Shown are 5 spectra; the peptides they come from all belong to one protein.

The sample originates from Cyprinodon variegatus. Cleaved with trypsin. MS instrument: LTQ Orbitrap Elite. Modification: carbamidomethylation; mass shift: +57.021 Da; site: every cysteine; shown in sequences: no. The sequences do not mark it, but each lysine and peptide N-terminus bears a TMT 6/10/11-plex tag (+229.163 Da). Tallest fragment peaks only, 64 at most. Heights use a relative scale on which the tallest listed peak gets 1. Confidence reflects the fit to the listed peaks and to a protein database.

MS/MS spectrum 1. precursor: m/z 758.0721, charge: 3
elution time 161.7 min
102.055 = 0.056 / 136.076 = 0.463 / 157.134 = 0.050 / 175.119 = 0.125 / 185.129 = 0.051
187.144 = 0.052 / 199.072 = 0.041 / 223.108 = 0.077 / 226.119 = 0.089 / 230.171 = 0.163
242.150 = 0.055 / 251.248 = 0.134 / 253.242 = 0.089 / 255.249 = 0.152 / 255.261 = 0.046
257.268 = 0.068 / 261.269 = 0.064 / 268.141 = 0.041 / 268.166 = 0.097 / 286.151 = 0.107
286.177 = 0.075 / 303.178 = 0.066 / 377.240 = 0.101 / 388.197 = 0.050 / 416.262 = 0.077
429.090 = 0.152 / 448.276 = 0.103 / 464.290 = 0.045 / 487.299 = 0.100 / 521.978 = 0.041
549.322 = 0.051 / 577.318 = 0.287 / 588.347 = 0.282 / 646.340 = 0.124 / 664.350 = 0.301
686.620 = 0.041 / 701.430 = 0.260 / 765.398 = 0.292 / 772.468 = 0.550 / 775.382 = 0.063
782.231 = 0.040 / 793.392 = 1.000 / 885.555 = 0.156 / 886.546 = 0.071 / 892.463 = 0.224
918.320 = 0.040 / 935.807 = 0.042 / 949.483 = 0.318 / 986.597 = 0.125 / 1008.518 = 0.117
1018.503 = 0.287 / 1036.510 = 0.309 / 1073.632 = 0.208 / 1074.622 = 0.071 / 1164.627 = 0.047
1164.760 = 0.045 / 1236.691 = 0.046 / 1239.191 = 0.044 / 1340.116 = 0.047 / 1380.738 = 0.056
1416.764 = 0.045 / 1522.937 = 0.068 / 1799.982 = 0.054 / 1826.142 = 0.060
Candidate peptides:
* FAESEVGSYSTIALTALQR (confidence 99%)
Matched peaks:
E immonium	102.055
Y immonium	136.076
int IA-CO	157.134
y1	175.119
int IA	185.129
tag ion	230.171
int LQ	242.150
int TIA-H2O	268.166
y2-NH3	286.151
int TIA	286.177
y2	303.178
b1	377.240
y3	416.262
b2	448.276
y4	487.299
a3	549.322
b3	577.318
y5	588.347
b4-H2O	646.340
b4	664.350
y6	701.430
a5	765.398
y7	772.468
b5-H2O	775.382
b5	793.392
y8	885.555
b6	892.463
b7	949.483
y9	986.597
a8	1008.518
b8-H2O	1018.503
b8	1036.510
y10	1073.632
y11	1236.691
y13	1380.738

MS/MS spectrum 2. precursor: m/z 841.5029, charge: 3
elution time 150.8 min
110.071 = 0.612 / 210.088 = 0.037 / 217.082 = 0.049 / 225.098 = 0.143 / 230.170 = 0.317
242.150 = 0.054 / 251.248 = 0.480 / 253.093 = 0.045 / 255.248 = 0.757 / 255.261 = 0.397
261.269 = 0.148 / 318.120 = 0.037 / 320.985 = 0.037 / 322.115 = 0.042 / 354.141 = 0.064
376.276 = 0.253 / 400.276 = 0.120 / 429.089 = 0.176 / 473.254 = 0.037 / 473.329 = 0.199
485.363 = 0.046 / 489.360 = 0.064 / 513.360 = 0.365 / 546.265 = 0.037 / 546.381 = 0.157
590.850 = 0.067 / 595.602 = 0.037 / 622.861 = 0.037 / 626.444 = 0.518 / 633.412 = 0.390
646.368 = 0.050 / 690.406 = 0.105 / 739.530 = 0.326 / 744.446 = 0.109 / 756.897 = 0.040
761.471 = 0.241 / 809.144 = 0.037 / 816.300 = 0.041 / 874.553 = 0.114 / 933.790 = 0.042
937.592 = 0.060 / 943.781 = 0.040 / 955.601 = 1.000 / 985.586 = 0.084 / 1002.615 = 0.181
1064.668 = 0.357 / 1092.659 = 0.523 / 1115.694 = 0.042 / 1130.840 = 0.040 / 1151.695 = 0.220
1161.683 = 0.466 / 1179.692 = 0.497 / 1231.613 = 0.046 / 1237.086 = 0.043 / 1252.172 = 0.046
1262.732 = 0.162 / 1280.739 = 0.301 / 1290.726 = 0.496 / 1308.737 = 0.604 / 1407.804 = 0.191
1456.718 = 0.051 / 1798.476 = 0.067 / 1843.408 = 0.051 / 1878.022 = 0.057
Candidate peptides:
* GLILLTDHSEVIQLQSGLK (confidence 99%)
Matched peaks:
H immonium	110.071
int TD	217.082
int HS	225.098
tag ion	230.170
int IQ	242.150
int DH	253.093
int TDH	354.141
y1	376.276
b2	400.276
a3	485.363
y2	489.360
b3	513.360
y3	546.381
b4	626.444
y4	633.412
b5	739.530
y5-NH3	744.446
y5	761.471
y6	874.553
b7-H2O	937.592
b7	955.601
y7-NH3	985.586
y7	1002.615
a8	1064.668
b8	1092.659
y8	1115.694
a9	1151.695
b9-H2O	1161.683
b9	1179.692
a10	1280.739
b10-H2O	1290.726
b10	1308.737
b11	1407.804

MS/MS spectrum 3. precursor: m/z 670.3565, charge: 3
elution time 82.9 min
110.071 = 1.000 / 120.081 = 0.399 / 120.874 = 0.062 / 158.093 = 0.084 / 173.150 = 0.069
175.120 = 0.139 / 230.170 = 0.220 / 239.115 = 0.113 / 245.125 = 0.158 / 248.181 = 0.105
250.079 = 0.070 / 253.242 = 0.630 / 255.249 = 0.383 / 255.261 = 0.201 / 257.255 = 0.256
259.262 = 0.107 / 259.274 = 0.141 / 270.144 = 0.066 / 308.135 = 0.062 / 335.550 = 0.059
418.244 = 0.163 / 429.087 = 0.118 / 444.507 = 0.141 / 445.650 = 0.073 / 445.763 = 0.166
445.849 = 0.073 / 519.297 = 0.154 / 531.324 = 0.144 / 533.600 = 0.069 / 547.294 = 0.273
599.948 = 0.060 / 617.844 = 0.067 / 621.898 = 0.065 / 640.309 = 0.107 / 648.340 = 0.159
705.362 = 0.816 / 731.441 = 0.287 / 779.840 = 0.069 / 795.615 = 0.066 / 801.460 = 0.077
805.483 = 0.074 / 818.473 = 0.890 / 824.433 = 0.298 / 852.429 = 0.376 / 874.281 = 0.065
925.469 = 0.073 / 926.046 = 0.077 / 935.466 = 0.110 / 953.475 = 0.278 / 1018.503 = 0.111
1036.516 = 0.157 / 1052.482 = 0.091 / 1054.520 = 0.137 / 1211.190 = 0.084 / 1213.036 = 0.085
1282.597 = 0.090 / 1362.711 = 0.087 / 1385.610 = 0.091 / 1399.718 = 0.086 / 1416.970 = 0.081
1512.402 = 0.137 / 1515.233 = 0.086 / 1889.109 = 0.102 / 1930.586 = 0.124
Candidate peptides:
* TSETGFTTHSTVLGVSR (confidence 99%)
Matched peaks:
H immonium	110.071
F immonium	120.081
y1-NH3	158.093
y1	175.120
tag ion	230.170
int TH	239.115
y2-NH3	245.125
a3	519.297
y5	531.324
b3	547.294
b4	648.340
b5	705.362
y7	731.441
y8	818.473
a6	824.433
b6	852.429
b7-H2O	935.466
b7	953.475
b8-H2O	1036.516
b8	1054.520

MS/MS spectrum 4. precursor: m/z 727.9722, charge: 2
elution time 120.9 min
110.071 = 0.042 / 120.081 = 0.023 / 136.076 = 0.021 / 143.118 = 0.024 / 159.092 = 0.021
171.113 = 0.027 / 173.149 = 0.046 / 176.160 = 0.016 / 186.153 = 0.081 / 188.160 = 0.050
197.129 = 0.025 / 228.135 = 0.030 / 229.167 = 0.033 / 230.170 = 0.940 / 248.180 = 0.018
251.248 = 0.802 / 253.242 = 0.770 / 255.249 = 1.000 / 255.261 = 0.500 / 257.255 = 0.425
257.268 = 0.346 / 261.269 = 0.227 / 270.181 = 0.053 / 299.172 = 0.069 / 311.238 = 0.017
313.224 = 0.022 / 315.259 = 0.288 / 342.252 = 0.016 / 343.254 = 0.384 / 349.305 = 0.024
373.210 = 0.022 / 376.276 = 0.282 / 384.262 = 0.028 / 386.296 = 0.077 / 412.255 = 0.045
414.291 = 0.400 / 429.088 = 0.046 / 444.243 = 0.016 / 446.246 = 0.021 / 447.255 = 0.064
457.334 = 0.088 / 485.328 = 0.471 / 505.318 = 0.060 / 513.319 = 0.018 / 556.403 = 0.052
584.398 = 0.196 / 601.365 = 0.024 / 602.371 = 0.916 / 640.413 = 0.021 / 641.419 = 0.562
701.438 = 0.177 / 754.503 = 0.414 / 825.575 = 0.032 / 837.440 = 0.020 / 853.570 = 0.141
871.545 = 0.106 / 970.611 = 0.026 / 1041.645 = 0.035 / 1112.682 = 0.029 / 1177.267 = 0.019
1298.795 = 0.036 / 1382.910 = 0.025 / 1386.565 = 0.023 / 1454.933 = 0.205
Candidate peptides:
* LAAVGIVPEK (confidence 99%)
Matched peaks:
int AV-CO	143.118
int AV	171.113
int VP	197.129
int AVG	228.135
tag ion	230.170
int VGI	270.181
int AAVG	299.172
a1	315.259
b1	343.254
y1	376.276
a2	386.296
b2	414.291
a3	457.334
b3	485.328
y2	505.318
a4	556.403
b4	584.398
y3	602.371
b5	641.419
y4	701.438
b6	754.503
a7	825.575
b7	853.570
y6	871.545
y7	970.611
y8	1041.645
y9	1112.682
prec	1454.933

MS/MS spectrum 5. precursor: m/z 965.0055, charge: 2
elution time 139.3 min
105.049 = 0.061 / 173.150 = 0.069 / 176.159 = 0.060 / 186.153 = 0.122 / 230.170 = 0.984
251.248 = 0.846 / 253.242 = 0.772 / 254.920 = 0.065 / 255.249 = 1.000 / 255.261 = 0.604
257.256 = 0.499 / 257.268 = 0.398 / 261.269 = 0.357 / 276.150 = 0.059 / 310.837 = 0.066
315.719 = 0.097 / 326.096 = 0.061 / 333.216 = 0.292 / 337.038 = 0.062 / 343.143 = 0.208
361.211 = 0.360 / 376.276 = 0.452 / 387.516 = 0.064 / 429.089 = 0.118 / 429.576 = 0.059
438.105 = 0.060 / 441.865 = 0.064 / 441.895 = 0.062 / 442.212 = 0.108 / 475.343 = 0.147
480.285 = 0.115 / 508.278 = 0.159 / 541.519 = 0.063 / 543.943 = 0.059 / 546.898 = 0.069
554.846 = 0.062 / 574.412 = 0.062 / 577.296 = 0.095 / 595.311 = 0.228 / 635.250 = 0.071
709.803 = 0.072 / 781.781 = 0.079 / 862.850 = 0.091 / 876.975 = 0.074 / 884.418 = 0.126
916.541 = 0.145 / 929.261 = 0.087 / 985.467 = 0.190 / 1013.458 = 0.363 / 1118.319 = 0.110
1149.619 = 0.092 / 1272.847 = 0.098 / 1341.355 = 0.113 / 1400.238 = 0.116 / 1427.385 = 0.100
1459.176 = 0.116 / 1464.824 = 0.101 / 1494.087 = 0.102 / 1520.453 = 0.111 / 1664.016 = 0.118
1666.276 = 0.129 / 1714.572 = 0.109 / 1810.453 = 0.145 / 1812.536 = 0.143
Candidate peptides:
* MFSMTGEPMNVVK (confidence 99%)
Matched peaks:
tag ion	230.170
a1	333.216
int PMN	343.143
b1	361.211
y1	376.276
int PMNV	442.212
y2	475.343
a2	480.285
b2	508.278
y3	574.412
b3-H2O	577.296
b3	595.311
b6	884.418
y6	916.541
a7	985.467
b7	1013.458

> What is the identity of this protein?
Microsomal triglyceride transfer protein (A0A3Q2CVG4).

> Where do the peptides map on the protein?
TSETGFTTHSTVLGVSR (199-215), LAAVGIVPEK (287-296), FAESEVGSYSTIALTALQR (495-513), MFSMTGEPMNVVK (720-732), GLILLTDHSEVIQLQSGLK (733-751).

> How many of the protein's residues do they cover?
9% of the sequence (78 out of 889 residues).